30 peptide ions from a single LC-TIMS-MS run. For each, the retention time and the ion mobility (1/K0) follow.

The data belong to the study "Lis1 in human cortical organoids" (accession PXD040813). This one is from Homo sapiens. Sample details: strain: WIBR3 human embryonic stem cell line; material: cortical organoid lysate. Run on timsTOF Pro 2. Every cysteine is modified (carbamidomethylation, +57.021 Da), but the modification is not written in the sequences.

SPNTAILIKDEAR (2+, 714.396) RT 27.8 min; 1/K0 = 0.998
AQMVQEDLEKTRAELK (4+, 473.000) RT 35.0 min; 1/K0 = 0.722
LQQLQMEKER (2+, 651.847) RT 15.0 min; 1/K0 = 0.940
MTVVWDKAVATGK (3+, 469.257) RT 37.5 min; 1/K0 = 0.766
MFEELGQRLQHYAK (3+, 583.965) RT 48.4 min; 1/K0 = 0.813
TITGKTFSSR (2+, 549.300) RT 9.6 min; 1/K0 = 0.872
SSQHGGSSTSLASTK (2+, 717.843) RT 4.0 min; 1/K0 = 0.938
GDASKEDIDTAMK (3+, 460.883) RT 15.0 min; 1/K0 = 0.735
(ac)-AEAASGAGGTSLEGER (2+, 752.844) RT 31.9 min; 1/K0 = 1.034
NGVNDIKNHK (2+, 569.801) RT 3.5 min; 1/K0 = 0.860
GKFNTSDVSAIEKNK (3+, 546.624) RT 20.3 min; 1/K0 = 0.816
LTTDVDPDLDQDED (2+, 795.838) RT 48.8 min; 1/K0 = 0.966
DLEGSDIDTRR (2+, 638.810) RT 16.8 min; 1/K0 = 0.912
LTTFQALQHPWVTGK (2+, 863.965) RT 53.8 min; 1/K0 = 1.083
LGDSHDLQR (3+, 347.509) RT 8.2 min; 1/K0 = 0.665
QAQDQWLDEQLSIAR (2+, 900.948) RT 59.4 min; 1/K0 = 1.055
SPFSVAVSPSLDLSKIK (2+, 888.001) RT 62.7 min; 1/K0 = 1.160
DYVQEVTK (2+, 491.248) RT 23.2 min; 1/K0 = 0.818
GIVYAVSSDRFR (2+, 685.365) RT 36.3 min; 1/K0 = 0.987
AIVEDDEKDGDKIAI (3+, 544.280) RT 39.0 min; 1/K0 = 0.801
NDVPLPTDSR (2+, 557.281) RT 27.5 min; 1/K0 = 0.846
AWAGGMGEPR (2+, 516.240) RT 23.2 min; 1/K0 = 0.830
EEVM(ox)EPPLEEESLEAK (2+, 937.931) RT 45.7 min; 1/K0 = 1.067
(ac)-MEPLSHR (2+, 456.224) RT 23.3 min; 1/K0 = 0.779
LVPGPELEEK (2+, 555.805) RT 32.0 min; 1/K0 = 0.834
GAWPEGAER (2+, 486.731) RT 17.7 min; 1/K0 = 0.765
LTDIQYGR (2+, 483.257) RT 21.1 min; 1/K0 = 0.783
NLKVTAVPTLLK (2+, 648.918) RT 48.0 min; 1/K0 = 0.957
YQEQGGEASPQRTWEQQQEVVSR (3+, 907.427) RT 33.4 min; 1/K0 = 0.935
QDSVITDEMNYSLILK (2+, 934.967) RT 71.0 min; 1/K0 = 1.095